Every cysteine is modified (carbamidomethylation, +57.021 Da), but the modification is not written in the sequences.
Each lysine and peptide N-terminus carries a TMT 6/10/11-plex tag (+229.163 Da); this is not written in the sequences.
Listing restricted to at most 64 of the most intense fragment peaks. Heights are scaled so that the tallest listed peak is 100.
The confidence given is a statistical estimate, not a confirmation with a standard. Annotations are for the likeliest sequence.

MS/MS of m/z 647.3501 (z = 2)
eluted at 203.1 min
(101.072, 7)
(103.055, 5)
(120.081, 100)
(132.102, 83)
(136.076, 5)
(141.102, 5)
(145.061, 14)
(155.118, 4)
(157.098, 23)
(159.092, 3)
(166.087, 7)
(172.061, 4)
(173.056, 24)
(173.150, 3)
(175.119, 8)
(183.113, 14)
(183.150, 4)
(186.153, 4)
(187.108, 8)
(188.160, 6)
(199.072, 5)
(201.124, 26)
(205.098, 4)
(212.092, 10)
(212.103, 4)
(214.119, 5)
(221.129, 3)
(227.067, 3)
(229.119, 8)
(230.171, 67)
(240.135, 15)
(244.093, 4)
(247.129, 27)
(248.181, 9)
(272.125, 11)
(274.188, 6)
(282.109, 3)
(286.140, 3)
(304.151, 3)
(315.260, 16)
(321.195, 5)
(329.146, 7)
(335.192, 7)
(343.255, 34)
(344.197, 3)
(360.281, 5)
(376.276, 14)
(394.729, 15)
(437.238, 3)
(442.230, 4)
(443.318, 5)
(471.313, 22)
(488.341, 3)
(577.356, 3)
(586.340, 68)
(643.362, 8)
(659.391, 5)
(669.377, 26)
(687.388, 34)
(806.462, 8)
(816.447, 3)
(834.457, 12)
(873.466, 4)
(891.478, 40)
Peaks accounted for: 132.102 y1, 247.129 y2, 304.151 y3, 343.255 b1, 471.313 b2, 586.340 b3, 687.388 b4, 834.457 b5, 891.478 b6, 229.119 y2-H2O, 286.140 y3-H2O, 442.230 y5-H2O, 669.377 b4-H2O, 816.447 b5-H2O, 873.466 b6-H2O, 315.260 a1, 443.318 a2, 659.391 a4, 806.462 a5, 145.061 internal GD-CO, 157.098 internal GV, 173.056 internal GD, 205.098 internal FG, 214.119 internal GVG, 244.093 internal QD, 272.125 internal VGD, 329.146 internal GVGD, 101.072 Q immonium, 120.081 F immonium, 230.171 whole tag
ID: LQDTFGVGDL [near certain]
Formula: C55[13C]4H93N12[15N]O19 | Share of listed intensity explained: 75% | Source protein: Uncharacterized protein (EHUX00137_LOCUS27923, A0A7S3WMX2) | Position in protein: 195-204

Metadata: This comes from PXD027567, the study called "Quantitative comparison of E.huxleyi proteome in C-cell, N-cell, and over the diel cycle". The sample under study is from Emiliania huxleyi. Protease for the digest: trypsin. Spectra from Q Exactive HF, fragmentation method HCD.